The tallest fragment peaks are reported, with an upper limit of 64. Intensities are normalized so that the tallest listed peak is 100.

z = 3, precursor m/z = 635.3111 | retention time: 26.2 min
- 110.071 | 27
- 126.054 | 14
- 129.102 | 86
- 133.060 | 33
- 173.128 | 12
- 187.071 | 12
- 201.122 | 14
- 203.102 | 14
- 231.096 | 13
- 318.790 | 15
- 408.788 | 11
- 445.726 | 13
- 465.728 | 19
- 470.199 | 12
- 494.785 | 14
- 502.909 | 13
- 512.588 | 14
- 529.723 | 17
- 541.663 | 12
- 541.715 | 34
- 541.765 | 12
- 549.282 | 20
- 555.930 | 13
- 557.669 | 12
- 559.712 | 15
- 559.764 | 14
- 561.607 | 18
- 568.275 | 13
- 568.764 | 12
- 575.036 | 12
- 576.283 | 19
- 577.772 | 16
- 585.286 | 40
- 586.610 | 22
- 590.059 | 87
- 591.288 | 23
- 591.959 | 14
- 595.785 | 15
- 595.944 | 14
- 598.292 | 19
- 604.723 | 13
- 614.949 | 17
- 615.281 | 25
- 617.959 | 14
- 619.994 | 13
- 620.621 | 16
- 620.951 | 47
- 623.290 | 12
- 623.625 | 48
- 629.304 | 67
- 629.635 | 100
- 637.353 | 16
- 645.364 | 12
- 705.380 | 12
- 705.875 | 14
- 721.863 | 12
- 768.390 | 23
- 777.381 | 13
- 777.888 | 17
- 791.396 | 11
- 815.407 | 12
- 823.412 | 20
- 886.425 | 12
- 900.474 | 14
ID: EEAKRTYEEGLKHEAN [0.90]
Intensity explained: 30% | Bonds covered: 5 of 15 | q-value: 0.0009 | Precursor neutral mass: 1902.911 Da | Order not fixed by the main ion series: A3-E9, G10-L11, H13-A15
Peak annotations:
133.060,y(1)+
470.199,y(4)+
598.292,y(5)+
768.390,y(7)+
823.412,y(14)++
549.282,y(14)+++
568.764,b(9)++
886.425,b(15)++
187.071,y(2)-NH3+
559.764,b(9)-H2O++
777.381,b(13)-H2O++
777.888,b(13)-NH3++
231.096,a(2)+
629.304,precursor-H2O+++
629.635,precursor-NH3+++
110.071,imm. H

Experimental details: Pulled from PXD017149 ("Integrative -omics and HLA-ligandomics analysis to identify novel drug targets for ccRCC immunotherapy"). The specimen is from Homo sapiens. HLA class I (W6/32) and class II (Tü39, L243) peptide complexes immunoaffinity purified from tissue; peptides analysed by reversed-phase nanoLC-MS/MS on LTQ Orbitrap, five technical replicates per sample; Proteome Discoverer search, unspecific cleavage, 5% FDR. No protease step here; the peptides were measured undigested. Which instrument and fragmentation? LTQ Orbitrap and HCD.